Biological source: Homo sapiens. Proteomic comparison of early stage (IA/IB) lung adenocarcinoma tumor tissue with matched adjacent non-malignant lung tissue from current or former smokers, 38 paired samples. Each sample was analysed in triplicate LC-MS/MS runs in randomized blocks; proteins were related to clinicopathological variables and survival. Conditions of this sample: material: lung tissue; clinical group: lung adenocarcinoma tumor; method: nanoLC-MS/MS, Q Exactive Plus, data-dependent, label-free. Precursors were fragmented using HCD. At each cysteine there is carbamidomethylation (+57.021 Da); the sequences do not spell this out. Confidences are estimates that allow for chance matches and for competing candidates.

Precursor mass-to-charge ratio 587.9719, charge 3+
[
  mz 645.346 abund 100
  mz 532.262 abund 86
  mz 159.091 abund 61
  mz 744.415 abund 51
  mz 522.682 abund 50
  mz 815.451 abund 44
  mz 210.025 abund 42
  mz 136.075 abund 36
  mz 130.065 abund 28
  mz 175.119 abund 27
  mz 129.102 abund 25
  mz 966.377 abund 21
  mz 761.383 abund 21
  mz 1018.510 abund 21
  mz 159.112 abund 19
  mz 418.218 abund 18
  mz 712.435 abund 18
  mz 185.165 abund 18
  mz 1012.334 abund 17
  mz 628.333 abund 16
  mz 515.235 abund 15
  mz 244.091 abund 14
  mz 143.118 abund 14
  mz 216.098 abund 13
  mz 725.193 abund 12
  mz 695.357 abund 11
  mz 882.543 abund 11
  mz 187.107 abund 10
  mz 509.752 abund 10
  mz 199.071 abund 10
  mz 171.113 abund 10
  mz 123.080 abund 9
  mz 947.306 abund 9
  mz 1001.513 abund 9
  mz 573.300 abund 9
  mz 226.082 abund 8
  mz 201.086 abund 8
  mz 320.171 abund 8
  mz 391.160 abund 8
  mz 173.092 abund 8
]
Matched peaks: 175.119 -> y(1)+ +R, 418.218 -> y(3)+ +GW, 532.262 -> y(4)+ +N, 645.346 -> y(5)+ +L, 744.415 -> y(6)+ +V, 815.451 -> y(7)+ +A, 244.091 -> b(2)+ +NE, 391.160 -> b(3)+ +F, 761.383 -> b(6)+ +KEL, 509.752 -> b(8)++ +WA, 515.235 -> y(4)-NH3+, 226.082 -> b(2)-H2O+, 216.098 -> a(2)+, 143.118 -> int(AV-CO), 171.113 -> int(AV), 159.091 -> immonium W
Top candidate: NEFKELWAVLNGWR, probability 99%
Modified residues: none
Formula: C83H120N22O21
Monoisotopic mass: 1760.8998 Da
Precursor error: -3.4 ppm
Explained intensity: 54%
Bonds covered: 9 of 13
Taxon: Homo sapiens
Measured neutral mass: 1760.894 Da